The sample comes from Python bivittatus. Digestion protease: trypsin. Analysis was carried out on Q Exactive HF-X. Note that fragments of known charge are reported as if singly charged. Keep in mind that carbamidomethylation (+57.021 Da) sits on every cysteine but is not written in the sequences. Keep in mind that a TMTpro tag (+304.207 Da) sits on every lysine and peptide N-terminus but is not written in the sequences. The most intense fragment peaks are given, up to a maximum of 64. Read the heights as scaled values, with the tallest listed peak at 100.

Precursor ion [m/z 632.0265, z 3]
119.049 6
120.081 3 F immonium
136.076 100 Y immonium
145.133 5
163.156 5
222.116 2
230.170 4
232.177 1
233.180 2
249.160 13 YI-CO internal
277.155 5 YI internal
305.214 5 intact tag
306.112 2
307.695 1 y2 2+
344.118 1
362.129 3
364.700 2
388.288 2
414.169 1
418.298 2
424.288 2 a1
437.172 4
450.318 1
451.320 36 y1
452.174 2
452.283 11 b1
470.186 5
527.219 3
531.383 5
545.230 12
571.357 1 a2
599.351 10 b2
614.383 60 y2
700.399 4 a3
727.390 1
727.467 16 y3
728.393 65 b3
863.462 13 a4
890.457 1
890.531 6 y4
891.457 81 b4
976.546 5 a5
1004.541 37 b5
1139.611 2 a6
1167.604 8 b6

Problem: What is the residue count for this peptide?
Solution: Length: 9 residues.

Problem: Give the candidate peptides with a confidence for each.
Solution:
1. FFEYIYLYK (0.99)

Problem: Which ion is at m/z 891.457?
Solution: You are looking at b4 at m/z 891.457, which corresponds to the first 4 residues (FFEY), charge 1+.

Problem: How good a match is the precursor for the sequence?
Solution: Against the calculated m/z of 632.0264, the error is +0.2 ppm.

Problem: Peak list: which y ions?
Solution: y1, y2, y3 and y4.

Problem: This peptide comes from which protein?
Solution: Mammalian ependymin-related protein 1 (EPDR1, A0A9F2QWR8), residues 85 to 93.